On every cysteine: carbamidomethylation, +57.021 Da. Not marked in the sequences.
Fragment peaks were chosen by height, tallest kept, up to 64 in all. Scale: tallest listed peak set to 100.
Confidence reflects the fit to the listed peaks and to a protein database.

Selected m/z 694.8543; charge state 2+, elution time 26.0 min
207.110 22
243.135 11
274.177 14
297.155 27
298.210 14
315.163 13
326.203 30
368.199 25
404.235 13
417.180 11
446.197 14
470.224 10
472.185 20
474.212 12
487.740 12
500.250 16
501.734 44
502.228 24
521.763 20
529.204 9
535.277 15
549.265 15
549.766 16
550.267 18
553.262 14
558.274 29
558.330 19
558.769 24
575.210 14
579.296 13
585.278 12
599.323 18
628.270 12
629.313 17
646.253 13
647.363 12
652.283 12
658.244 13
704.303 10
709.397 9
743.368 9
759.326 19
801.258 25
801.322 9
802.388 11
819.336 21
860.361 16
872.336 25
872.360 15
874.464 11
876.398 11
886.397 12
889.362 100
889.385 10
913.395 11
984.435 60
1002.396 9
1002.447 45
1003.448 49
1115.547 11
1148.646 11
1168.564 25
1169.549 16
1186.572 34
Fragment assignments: 274.18 [y3] | 874.46 [y9] | 315.16 [b3] | 889.36 [b9] | 1002.45 [b10] | 1115.55 [b11] | 1186.57 [b12] | 297.16 [b3-18] | 628.27 [b6-18] | 872.34 [b9-17] | 984.44 [b10-18] | 1168.56 [b12-18] | 1169.55 [b12-17] | 298.21 [internal AII] | 1003.45 [b10+i]
Candidate: VNTAEMGDAIIAAL 0.90
Mods: none
Chemical formula: C59H101N15O21S
Calculated mass: 1387.7017 Da
Error: -5.5 ppm
Explained intensity: 37%
Bond coverage: 6 of 13
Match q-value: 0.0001
Source protein: 3-isopropylmalate dehydrogenase (leuB, B2UQ84)
Protein positions: 356-369
Organism: Akkermansia muciniphila
Order not fixed by the main ion series: V1-T3, A4-E5, M6-A9, A13-L14

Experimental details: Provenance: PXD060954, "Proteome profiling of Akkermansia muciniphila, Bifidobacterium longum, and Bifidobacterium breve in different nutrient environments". The sample under study is from Akkermansia muciniphila ATCC BAA-835. The study asks how glycans shape growth and protein expression of Akkermansia muciniphila, Bifidobacterium breve and Bifidobacterium longum in monoculture and pairwise co-culture. Cultures were grown anaerobically for 24 h in BHI base medium alone or with glucose + N-acetylglucosamine, mucin or arabinoxylan, with three biological replicates each, and analysed by label-free proteomics. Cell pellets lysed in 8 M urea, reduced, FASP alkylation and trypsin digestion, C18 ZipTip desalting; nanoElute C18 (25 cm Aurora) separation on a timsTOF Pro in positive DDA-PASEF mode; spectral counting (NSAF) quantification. Recorded for this sample: strain: ATCC BAA-835; treatment: monoculture; medium: BHI base medium; material: cell pellet; time: 24 h. Digest: trypsin. Recorded on timsTOF Pro.